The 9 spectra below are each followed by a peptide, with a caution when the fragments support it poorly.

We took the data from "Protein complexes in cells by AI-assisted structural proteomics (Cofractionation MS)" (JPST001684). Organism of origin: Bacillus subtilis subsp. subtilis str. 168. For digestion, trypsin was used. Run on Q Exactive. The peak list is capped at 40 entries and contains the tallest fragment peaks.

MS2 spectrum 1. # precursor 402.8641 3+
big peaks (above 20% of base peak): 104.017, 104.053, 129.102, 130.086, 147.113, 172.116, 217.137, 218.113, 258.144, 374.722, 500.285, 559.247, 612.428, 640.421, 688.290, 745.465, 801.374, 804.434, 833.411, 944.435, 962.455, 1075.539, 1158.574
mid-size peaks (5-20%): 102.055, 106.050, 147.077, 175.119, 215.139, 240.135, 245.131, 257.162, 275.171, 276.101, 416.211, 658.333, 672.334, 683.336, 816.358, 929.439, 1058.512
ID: MLEGRTDEQK - 0.99
Mods: none | Error: -0.5 ppm | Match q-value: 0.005 | Protein match: 2-hydroxymuconate tautomerase (ywhB, P70994)
What each peak is:
102.06,immonium E
104.05,immonium M
129.10,y1-H2O+
130.09,y1-NH3+
147.11,y1+
217.14,a2+
245.13,b2+
257.16,y2-H2O+
258.14,y2-NH3+
275.17,y2+
833.41,y7+
944.44,y8-H2O+
962.46,y8+
1058.51,y9-NH3+
1075.54,y9+

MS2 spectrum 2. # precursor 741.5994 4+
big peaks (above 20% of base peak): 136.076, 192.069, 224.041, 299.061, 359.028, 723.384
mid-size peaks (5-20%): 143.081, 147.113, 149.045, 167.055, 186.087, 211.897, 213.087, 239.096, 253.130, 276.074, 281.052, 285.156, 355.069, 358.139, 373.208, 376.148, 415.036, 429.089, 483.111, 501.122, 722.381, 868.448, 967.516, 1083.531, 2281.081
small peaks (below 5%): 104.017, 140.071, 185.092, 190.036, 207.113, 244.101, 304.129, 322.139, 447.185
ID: ETYASMPEDERENAM(+15.99)LIVSAHSLPEK - 0.40; ETYASM(+15.99)PEDERENAMLIVSAHSLPEK - 0.20
These differ only in where the modification sits.
What each peak is, taking the likeliest candidate:
136.08,immonium Y
147.11,y1+
213.09,b2-H2O+
373.21,y3+
376.15,b3-H2O+
447.19,b4-H2O+
868.45,y8+
967.52,y9+
1083.53,y19-H2O++
2281.08,y20+

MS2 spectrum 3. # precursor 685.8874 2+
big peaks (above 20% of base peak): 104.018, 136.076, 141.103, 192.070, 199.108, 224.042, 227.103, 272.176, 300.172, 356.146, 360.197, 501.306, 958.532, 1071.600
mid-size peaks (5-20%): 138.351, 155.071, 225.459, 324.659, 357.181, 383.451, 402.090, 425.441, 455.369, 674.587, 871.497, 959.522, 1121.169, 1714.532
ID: IWISGAELPAVSK - 0.90
Mods: none | Error: -0.2 ppm | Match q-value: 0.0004 | Protein match: Uncharacterized protein YjqA (yjqA, O34593)
What each peak is:
272.18,a2+
300.17,b2+
501.31,y5+
871.50,y9+
958.53,y10+
1071.60,y11+

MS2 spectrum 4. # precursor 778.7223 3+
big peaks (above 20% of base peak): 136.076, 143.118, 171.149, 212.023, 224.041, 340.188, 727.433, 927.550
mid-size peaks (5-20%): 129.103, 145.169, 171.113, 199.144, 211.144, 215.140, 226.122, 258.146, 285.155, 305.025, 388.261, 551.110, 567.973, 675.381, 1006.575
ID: AVIEC[+71.0371]EDADNLYSIPLELQK - 0.60
What each peak is:
129.10,y1-H2O+
136.08,immonium Y
143.12,a2+
171.11,b2+
211.14,IP internal
258.15,y2-NH3+
340.19,PLE internal
388.26,y3+
727.43,y6+
927.55,y8+

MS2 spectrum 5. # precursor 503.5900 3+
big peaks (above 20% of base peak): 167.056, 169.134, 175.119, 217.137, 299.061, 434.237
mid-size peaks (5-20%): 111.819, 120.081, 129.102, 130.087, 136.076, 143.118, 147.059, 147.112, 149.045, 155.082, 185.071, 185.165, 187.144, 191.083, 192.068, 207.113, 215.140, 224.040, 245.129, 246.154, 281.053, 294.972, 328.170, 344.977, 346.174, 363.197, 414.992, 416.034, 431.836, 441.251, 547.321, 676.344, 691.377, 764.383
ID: IMTIC[+71.0371]NAGSIATSR - 0.90
Protein match: Methylthioribose-1-phosphate isomerase (mtnA, O31662)
What each peak is:
175.12,y1+
217.14,a2+
245.13,b2+
328.17,b3-H2O+
346.17,b3+
363.20,y3+
434.24,y4+
441.25,b4-H2O+
547.32,y5+
691.38,y7+

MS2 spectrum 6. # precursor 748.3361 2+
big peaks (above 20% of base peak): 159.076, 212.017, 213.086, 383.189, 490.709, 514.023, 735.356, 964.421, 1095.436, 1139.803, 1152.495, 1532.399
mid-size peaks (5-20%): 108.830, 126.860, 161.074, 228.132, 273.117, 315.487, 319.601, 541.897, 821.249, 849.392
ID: ETIGMDNPWNYR - 0.90
Mods: none | Error: +1.0 ppm | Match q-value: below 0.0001 | Protein match: Uncharacterized RNA methyltransferase YfjO (yfjO, O31545)
What each peak is:
213.09,b2-H2O+
383.19,b4-H2O+
735.36,y5+
849.39,y6+
964.42,y7+
1152.50,y9+

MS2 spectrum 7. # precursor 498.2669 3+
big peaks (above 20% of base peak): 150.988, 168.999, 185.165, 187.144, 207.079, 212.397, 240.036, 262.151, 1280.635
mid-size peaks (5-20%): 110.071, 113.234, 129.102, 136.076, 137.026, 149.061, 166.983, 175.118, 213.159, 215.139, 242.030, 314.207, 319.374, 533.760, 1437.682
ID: VITLGAYNRNESR - 0.90
Mods: none | Error: -0.3 ppm | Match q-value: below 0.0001 | Protein match: Succinate dehydrogenase flavoprotein subunit (sdhA, P08065)
What each peak is:
136.08,immonium Y
175.12,y1+
185.17,a2+
187.14,IT-CO internal
213.16,b2+
215.14,IT internal
262.15,y2+
314.21,b3+
1280.64,y11+

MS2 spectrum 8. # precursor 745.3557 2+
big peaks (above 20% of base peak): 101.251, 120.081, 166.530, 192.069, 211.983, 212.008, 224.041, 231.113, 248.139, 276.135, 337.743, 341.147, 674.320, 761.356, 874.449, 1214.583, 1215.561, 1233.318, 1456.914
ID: QFPDQLSGGEQQR - 0.90
Mods: none | Error: +0.8 ppm | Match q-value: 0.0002 | Protein match: Cell division ATP-binding protein FtsE (ftsE, O34814)
What each peak is:
120.08,immonium F
248.14,a2+
276.14,b2+
341.15,PDQ internal
674.32,y6+
761.36,y7+
874.45,y8+
1214.58,y11+

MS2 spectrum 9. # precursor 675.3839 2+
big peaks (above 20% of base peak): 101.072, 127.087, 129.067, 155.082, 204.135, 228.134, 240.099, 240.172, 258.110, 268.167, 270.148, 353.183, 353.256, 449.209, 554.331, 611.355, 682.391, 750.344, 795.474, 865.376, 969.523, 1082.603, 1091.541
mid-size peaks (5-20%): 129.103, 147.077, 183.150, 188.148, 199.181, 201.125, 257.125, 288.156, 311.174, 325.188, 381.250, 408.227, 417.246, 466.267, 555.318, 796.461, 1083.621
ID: GPILC[+71.0371]LAGPPGVGK - 0.90
Protein match: Lon protease 1 (lon1, P37945)
What each peak is:
101.07,AG-CO internal
127.09,a2+
129.07,AG internal
129.10,y1-H2O+
155.08,b2+
204.14,y2+
240.17,a3+
268.17,b3+
311.17,PGVG internal
353.26,a4+
381.25,b4+
408.23,PPGVG internal
554.33,y6+
611.36,y7+
682.39,y8+
795.47,y9+
969.52,y10+
1082.60,y11+